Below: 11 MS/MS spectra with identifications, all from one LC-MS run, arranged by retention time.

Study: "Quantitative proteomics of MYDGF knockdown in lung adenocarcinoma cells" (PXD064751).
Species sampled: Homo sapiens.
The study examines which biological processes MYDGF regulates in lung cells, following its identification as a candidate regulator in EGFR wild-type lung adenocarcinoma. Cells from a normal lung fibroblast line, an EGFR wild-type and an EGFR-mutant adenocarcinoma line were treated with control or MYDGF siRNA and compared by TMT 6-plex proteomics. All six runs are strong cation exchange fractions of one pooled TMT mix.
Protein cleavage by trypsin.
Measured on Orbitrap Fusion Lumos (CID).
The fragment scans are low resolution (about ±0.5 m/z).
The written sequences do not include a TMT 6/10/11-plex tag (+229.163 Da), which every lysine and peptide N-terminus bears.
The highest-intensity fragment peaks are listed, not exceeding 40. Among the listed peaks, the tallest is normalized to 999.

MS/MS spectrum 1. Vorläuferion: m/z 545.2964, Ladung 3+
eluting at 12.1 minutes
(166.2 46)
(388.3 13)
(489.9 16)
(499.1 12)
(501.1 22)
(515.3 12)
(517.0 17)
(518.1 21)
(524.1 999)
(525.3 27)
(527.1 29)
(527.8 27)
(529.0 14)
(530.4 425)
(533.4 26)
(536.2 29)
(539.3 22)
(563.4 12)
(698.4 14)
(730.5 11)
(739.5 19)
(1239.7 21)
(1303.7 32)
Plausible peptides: {"SVM(+15.99)AQQANIDRR": "90%"}
Chemical formula: C63[13C]4H117N22[15N]O22S
Error: +6.4 ppm
Cleavages seen: 3 of 11
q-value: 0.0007
Protein match: Nonsense-mediated mRNA decay factor SMG7 (SMG7, Q92540)
Observed mass: 1632.867 Da
Peak labels:
166.2 → y2^2
501.1 → y8^2
527.1 → y9-H2O^2
536.2 → y9^2
539.3 → prec-H2O^3
563.4 → b3
1303.7 → b10

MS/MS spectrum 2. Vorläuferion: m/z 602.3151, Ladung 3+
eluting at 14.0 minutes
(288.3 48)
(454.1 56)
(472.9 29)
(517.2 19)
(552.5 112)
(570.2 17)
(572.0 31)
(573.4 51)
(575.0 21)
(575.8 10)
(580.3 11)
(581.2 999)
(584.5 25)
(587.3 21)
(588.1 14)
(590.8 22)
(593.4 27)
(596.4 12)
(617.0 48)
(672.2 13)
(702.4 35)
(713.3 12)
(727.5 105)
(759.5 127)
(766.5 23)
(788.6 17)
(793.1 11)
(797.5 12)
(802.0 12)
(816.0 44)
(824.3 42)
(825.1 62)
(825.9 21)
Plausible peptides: {"M(+15.99)QQLDRENQELR": "90%"}
Chemical formula: C70[13C]4H126N23[15N]O26S
Error: +7.4 ppm
Cleavages seen: 3 of 11
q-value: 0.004
Protein match: FYVE and coiled-coil domain-containing protein 1 (FYCO1, Q9BQS8)
Observed mass: 1803.923 Da
Peak labels:
288.3 → y2
472.9 → y7^2
759.5 → b10^2
816.0 → b11^2

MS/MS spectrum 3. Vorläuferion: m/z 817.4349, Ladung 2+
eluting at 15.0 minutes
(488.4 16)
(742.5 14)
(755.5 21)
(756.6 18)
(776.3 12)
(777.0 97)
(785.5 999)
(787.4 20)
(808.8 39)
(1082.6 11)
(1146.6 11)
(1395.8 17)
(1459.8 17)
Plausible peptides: {"LRQENM(+15.99)ELAER": "90%"}
Chemical formula: C64[13C]4H117N20[15N]O23S
Error: +5.9 ppm
Cleavages seen: 2 of 10
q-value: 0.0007
Protein match: Alpha-taxilin (TXLNA, P40222)
Observed mass: 1632.855 Da
Peak labels:
488.4 → y4
808.8 → prec-H2O^2
1146.6 → b7
1459.8 → b10

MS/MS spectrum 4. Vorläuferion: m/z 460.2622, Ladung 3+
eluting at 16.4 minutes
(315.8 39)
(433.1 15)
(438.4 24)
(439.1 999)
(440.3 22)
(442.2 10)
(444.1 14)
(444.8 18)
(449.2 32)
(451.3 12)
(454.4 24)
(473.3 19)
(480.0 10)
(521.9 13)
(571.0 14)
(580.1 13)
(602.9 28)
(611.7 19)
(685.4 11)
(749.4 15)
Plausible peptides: {"TM(+15.99)AAEVLSRR": "90%"}
Chemical formula: C54[13C]4H104N17[15N]O18S
Error: +3.4 ppm
Cleavages seen: 2 of 9
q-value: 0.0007
Protein match: BOS complex subunit NCLN (NCLN, Q969V3)
Observed mass: 1377.765 Da
Peak labels:
315.8 → y5^2
454.4 → prec-H2O^3
602.9 → b9^2

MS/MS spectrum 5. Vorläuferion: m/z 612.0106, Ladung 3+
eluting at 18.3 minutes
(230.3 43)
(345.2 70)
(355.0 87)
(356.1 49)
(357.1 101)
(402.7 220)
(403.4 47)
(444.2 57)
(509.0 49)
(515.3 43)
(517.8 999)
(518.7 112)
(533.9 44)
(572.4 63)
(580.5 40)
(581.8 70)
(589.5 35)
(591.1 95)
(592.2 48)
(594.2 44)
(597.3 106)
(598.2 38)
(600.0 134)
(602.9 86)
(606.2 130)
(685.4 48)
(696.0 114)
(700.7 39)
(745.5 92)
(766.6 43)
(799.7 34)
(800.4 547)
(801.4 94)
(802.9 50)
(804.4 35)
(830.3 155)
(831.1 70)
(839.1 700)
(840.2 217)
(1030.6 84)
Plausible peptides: {"DVAGLDTEGSKQR": "99%"}
Chemical formula: C71[13C]8H134N20[15N]2O27
Error: +5.5 ppm
Cleavages seen: 9 of 12
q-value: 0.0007
Protein match: C-Jun-amino-terminal kinase-interacting protein 4 (SPAG9, O60271)
Observed mass: 1833.010 Da
Peak labels:
345.2 → b1
402.7 → y5^2
444.2 → b2
509.0 → y7-H2O^2
515.3 → b3
517.8 → y7^2
572.4 → b4
606.2 → prec-H2O^3
685.4 → b5
696.0 → y11^2
745.5 → y12^2
766.6 → b11^2
800.4 → b6
801.4 → b6+i
804.4 → y5
830.3 → b12^2
1030.6 → b8

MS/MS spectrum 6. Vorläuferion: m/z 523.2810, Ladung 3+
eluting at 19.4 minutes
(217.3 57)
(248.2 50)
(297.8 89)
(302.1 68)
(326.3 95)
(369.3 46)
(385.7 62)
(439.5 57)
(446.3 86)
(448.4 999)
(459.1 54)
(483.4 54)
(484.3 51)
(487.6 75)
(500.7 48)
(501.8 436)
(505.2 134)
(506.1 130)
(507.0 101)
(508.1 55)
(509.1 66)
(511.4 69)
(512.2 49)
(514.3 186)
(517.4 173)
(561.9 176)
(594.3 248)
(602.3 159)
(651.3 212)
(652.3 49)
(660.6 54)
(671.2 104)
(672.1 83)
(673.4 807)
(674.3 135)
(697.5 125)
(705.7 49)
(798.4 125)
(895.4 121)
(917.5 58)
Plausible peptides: {"TDVGAPFGPQGHR": "99%"}
Chemical formula: C66[13C]4H107N20[15N]O20
Error: +6.7 ppm
Cleavages seen: 8 of 12
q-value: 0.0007
Protein match: B-cell CLL/lymphoma 9 protein (BCL9, O00512)
Observed mass: 1566.821 Da
Peak labels:
297.8 → y5^2
326.3 → y6^2
369.3 → y3
385.7 → b6^2
446.3 → b2
448.4 → y8^2
561.9 → y11^2
594.3 → y5
602.3 → b4
651.3 → y6
652.3 → y6+i
673.4 → b5
674.3 → b5+i
697.5 → b12^2
798.4 → y7
895.4 → y8
917.5 → b7

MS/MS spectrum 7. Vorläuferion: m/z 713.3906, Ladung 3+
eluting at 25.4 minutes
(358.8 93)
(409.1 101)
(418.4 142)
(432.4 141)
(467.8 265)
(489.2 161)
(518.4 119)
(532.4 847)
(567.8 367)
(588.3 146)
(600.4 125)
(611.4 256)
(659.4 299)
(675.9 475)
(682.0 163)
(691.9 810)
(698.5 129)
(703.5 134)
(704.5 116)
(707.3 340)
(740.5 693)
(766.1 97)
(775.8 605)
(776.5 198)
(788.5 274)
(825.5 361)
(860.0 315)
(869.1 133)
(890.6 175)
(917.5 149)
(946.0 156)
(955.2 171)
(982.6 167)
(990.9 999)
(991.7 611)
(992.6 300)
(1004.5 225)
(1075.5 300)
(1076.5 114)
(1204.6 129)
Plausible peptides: {"EKFAEASEEAVSVQR": "99%"}
Chemical formula: C87[13C]8H154N22[15N]2O31
Error: +3.7 ppm
Cleavages seen: 13 of 14
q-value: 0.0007
Protein match: CAP-Gly domain-containing linker protein 1 (CLIP1, P30622)
Observed mass: 2137.150 Da
Peak labels:
358.8 → b2^2
432.4 → b3^2
467.8 → b4^2
489.2 → y4
532.4 → b5^2
567.8 → b6^2
588.3 → y5
611.4 → b7^2
659.4 → y6
675.9 → b8^2
698.5 → b2-H2O
707.3 → prec-H2O^3
740.5 → b9^2
775.8 → b10^2
788.5 → y7
825.5 → b11^2
860.0 → b12-H2O^2
869.1 → b12^2
890.6 → y14^2
917.5 → y8
982.6 → b14^2
1004.5 → y9
1075.5 → y10
1076.5 → y10+i
1204.6 → y11

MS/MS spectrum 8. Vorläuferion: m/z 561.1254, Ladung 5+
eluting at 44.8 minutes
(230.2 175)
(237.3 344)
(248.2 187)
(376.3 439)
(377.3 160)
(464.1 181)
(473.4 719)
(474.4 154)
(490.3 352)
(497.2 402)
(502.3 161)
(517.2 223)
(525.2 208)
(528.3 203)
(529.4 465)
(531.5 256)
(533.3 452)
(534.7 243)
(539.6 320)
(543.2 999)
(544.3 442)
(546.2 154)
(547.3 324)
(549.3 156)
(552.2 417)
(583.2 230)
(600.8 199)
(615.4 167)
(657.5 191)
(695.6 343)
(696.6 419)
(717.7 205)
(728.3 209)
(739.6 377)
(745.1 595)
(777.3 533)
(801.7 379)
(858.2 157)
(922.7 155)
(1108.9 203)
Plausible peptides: {"RQGLETYLQAVILENEELPK": "90%"}
Chemical formula: C120[13C]8H211N29[15N]2O38
Error: +5.9 ppm
Cleavages seen: 9 of 19
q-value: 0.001
Protein match: Sorting nexin-24 (SNX24, Q9Y343)
Observed mass: 2800.591 Da
Peak labels:
237.3 → y2^2
376.3 → y1
377.3 → y1+i
473.4 → y2
474.4 → y2+i
539.6 → b7^2
543.2 → a3
600.8 → y8^2
657.5 → y9^2
695.6 → b10^2
745.1 → b11^2
801.7 → b12^2
858.2 → b13^2
922.7 → b14^2
1108.9 → b17^2

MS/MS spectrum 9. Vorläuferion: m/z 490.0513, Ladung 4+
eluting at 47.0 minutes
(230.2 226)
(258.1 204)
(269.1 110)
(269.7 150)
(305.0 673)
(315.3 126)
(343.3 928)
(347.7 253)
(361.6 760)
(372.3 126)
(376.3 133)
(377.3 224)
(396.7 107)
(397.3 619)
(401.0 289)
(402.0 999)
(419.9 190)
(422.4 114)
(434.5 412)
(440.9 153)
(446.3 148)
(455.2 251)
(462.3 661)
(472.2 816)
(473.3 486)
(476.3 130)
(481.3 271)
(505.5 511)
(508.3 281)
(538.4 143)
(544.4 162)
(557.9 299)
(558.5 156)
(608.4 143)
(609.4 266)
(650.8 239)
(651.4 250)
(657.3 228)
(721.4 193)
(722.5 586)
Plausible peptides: {"AGEGLWVILHLYK": "90%"}
Chemical formula: C89[13C]8H151N19[15N]2O21
Error: +8.1 ppm
Cleavages seen: 5 of 12
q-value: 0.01
Protein match: Phosducin-like protein 3 (PDCL3, Q9H2J4)
Observed mass: 1956.176 Da
Peak labels:
376.3 → y1
422.4 → b6^2
434.5 → y8^3
472.2 → y9^3 or b7^2
508.3 → y6^2
544.4 → b4
557.9 → y7^2
650.8 → y8^2
657.3 → b5

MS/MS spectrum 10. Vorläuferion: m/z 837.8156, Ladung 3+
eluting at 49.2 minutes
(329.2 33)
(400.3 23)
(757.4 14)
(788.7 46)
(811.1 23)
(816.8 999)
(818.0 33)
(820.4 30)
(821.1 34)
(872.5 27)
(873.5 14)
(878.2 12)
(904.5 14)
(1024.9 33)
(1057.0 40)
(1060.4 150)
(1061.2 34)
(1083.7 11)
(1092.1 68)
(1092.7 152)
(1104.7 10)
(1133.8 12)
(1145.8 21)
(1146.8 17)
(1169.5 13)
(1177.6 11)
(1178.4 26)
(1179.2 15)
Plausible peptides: {"VPAFLDLFM(+15.99)QSLFKPGAR": "90%"}
Chemical formula: C113[13C]8H189N25[15N]2O28S
Error: +5.0 ppm
Cleavages seen: 5 of 17
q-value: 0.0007
Protein match: Negative elongation factor C/D (NELFCD, Q8IXH7)
Observed mass: 2510.425 Da
Peak labels:
329.2 → b1
400.3 → y4
820.4 → y12^2
872.5 → b6
873.5 → b6+i
904.5 → y6
1092.1 → y17^2
1104.7 → y8

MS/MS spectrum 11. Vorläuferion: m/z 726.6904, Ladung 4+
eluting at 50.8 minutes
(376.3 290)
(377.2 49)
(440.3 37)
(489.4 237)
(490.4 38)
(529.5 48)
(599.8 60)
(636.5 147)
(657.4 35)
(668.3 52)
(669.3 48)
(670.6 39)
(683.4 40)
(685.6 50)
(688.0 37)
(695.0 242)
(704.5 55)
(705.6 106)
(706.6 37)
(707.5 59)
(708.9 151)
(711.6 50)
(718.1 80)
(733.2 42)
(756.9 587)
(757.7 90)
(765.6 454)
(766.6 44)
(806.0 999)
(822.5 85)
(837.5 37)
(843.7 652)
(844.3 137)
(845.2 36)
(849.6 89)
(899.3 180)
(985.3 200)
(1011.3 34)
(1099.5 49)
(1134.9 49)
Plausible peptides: {"LKPFIPDFIPAVGDIDAFLK": "99%"}
Chemical formula: C133[13C]12H226N25[15N]3O33
Error: +5.0 ppm
Cleavages seen: 11 of 19
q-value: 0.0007
Protein match: Intraflagellar transport protein 46 homolog (IFT46, Q9NQC8)
Observed mass: 2902.732 Da
Peak labels:
376.3 → y1
377.2 → y1+i
489.4 → y2
490.4 → y2+i
529.5 → b5^2
636.5 → y3
688.0 → y11^2
707.5 → y4
708.9 → b8^2
765.6 → b9^2
822.5 → y5
849.6 → b11^2
899.3 → b12^2
985.3 → b14^2
1134.9 → b17^2